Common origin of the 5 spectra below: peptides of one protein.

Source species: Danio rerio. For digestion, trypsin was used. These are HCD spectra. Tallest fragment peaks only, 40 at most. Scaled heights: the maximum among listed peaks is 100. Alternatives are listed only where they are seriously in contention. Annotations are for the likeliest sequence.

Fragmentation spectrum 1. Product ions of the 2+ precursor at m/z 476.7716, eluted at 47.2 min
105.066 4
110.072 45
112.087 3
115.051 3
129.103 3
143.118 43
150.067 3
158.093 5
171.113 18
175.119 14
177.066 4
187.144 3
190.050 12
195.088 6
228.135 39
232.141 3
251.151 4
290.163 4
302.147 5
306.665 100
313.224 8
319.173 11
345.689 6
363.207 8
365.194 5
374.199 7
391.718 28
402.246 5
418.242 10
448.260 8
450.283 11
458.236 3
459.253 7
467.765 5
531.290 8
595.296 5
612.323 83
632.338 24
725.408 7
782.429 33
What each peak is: 306.665 = y6 2+, 612.323 = y6, 110.072 = Imm-H, 143.118 = a2, 228.135 = b3, 782.429 = y8, 391.718 = y8 2+, 171.113 = b2, 175.119 = y1, 319.173 = y3, 418.242 = y4, 363.207 = y7 2+, 448.260 = y9 2+, 725.408 = y7, 195.088 = int(HG), 595.296 = y6-NH3, 302.147 = y3-NH3, 158.093 = y1-NH3, 365.194 = int(GLHG), 467.765 = p-H2O 2+, 251.151 = int(LH), 112.087 = Imm-R-NH3, 232.141 = y2, 458.236 = y5-NH3
Top candidate: GLGLHGVSGR
Confidence: 99%

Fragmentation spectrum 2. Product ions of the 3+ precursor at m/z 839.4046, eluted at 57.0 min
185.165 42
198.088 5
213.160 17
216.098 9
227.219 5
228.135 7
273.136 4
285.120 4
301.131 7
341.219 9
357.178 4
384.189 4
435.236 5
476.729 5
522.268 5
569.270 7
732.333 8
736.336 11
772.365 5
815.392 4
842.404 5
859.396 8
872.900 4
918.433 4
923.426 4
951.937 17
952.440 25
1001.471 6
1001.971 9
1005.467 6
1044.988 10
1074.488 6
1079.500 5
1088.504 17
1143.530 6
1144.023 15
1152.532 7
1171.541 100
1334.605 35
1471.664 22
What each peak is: 1171.541 = y10, 185.165 = a2, 1334.605 = y11, 952.440 = y17 2+ 13C, 1471.664 = y12, 1088.504 = y20 2+, 213.160 = b2, 951.937 = y17 2+, 1144.023 = y21-NH3 2+, 736.336 = y12 2+, 1044.988 = y19 2+, 341.219 = b3, 1001.971 = y18 2+ 13C, 216.098 = int(QS), 859.396 = y7, 228.135 = int(VQ), 301.131 = int(HY), 1152.532 = y21 2+, 1001.471 = y18 2+, 1074.488 = y9, 1143.530 = y21-H2O 2+, 435.236 = y3, 522.268 = y4, 1079.500 = y20-H2O 2+, 198.088 = int(QS-H2O), 772.365 = y6, 273.136 = int(HY-CO), 923.426 = y16 2+, 872.900 = y15 2+
Top candidate: IVQSSVGTSSVHYPSQSSYSPYR
Confidence: 99%

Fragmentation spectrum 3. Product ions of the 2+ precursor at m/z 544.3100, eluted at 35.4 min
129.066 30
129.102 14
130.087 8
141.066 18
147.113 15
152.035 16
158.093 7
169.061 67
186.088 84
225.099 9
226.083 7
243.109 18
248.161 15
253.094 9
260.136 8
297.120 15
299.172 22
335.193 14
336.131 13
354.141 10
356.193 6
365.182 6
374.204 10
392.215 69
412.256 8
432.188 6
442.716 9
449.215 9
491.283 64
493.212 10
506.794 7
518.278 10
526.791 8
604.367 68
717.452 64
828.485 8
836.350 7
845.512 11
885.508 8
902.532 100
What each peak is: 902.532 = y9, 186.088 = b2, 392.215 = y4, 604.367 = y6, 169.061 = b2-NH3, 491.283 = y5, 717.452 = y7, 299.172 = int(GQL), 243.109 = b3, 248.161 = y2, 147.113 = y1, 335.193 = y3, 129.102 = y1-H2O, 845.512 = y8, 354.141 = b4-NH3, 374.204 = y4-H2O, 225.099 = b3-H2O, 885.508 = y9-NH3, 412.256 = int(GQLL), 130.087 = y1-NH3, 828.485 = y8-NH3, 226.083 = b3-NH3, 506.794 = y10-H2O 2+, 158.093 = a2
Top candidate: GQGQLLVGSTK
Confidence: 99%

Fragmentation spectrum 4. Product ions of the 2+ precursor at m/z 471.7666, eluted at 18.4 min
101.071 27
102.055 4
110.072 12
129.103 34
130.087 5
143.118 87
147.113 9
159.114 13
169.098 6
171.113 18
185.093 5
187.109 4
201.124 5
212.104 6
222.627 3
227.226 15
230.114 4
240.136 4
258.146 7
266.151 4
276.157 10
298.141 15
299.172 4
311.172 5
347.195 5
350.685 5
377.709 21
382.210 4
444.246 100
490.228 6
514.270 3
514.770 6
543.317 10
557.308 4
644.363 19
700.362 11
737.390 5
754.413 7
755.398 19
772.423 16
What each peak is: 444.246 = y4, 143.118 = a2, 129.103 = y1-H2O, 101.071 = Imm-Q, 377.709 = y7-H2O 2+, 644.363 = y6, 755.398 = y7-NH3, 171.113 = b2, 772.423 = y7, 298.141 = int(PAE), 543.317 = y5, 276.157 = y2, 147.113 = y1, 754.413 = y7-H2O, 258.146 = y2-H2O, 212.104 = int(QT-H2O), 169.098 = int(PA), 347.195 = y3, 201.124 = int(TV), 130.087 = y1-NH3, 299.172 = b3, 382.210 = b4-H2O, 102.055 = Imm-E, 230.114 = int(QT), 222.627 = y4 2+
Top candidate: AVQTVPAEK
Confidence: 99%

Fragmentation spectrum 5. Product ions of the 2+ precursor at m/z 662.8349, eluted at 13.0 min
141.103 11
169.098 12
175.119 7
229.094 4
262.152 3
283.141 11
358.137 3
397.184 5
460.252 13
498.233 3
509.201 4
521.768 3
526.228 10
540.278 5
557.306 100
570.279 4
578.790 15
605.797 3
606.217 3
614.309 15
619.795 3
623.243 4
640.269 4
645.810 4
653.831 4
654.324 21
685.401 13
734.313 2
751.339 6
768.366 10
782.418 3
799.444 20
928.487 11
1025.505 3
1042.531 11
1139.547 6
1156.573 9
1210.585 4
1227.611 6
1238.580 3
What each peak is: 557.306 = y5, 654.324 = p-NH3 2+, 799.444 = y7, 578.790 = y10 2+, 614.309 = y11 2+, 460.252 = y4, 685.401 = y6, 169.098 = b2, 1042.531 = y9, 928.487 = y8, 141.103 = a2, 283.141 = b3, 768.366 = b7, 526.228 = b5, 1156.573 = y10, 175.119 = y1, 1139.547 = y10-NH3, 751.339 = b7-NH3, 1227.611 = y11, 397.184 = b4, 540.278 = y5-NH3, 1210.585 = y11-NH3, 640.269 = b6, 570.279 = y10-NH3 2+, 623.243 = b6-NH3, 229.094 = int(NN), 653.831 = p-H2O 2+, 509.201 = b5-NH3, 521.768 = y9 2+, 262.152 = y2, 358.137 = int(NNE), 1025.505 = y9-NH3, 605.797 = y11-NH3 2+, 782.418 = y7-NH3, 498.233 = a5
Top candidate: PANNENKPPTSR
Confidence: 99%

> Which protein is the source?
Zgc:55673 protein (lsm14b, A8E580).

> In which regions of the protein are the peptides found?
IVQSSVGTSSVHYPSQSSYSPYR (93-115), GLGLHGVSGR (139-148), AVQTVPAEK (156-164), PANNENKPPTSR (207-218), GQGQLLVGSTK (230-240).

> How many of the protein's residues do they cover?
They cover 17% of the protein, 65 of its 380 residues.